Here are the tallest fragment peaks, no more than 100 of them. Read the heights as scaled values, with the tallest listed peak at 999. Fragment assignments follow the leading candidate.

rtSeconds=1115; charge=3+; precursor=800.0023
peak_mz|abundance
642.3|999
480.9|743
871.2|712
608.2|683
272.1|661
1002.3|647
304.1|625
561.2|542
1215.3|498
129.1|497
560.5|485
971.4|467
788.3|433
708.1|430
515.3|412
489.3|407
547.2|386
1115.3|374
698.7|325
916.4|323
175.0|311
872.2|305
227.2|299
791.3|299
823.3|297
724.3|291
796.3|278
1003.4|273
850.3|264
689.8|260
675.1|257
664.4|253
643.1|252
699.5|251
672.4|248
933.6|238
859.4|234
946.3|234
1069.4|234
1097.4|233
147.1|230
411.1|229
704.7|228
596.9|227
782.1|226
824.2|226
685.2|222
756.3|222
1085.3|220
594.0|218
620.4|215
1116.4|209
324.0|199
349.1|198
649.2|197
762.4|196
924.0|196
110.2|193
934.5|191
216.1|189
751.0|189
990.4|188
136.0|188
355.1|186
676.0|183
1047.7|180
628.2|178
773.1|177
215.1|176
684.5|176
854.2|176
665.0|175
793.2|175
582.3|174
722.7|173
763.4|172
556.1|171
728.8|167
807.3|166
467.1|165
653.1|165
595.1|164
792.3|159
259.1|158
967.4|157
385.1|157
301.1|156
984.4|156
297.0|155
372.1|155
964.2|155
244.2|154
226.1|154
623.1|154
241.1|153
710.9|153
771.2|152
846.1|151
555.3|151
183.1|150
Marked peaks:
175.0 → y1
304.1 → y2
708.1 → y5
871.2 → y6
1002.3 → y7
1115.3 → y8
788.3 → y11^2
924.0 → y14^2
724.3 → b7
823.3 → b8
480.9 → b9^2
561.2 → b10^2
642.3 → b11^2
698.7 → b12^2
990.4 → b16^2
854.2 → y6-NH3
689.8 → b12-H2O^2
136.0 → immonium Y
872.2 → y6+i
1003.4 → y7+i
1116.4 → y8+i
Best candidate: LGDHETAVHC(cam)YIMYC(cam)EDER
ID confidence: firm, 99%
Also possible: none found
Mods: carbamidomethylation on C10 and carbamidomethylation on C15 | Precursor mass error: +1.1 ppm | Bond coverage: 12 of 18 | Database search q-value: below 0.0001 | Measured neutral mass: 2396.985 Da

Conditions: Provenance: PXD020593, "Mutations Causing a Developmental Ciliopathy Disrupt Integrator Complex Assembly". The study covers Drosophila melanogaster and Homo sapiens. Protease for the digest: trypsin. MS/MS acquired on Orbitrap Fusion. Fragment tolerance: 0.5 m/z.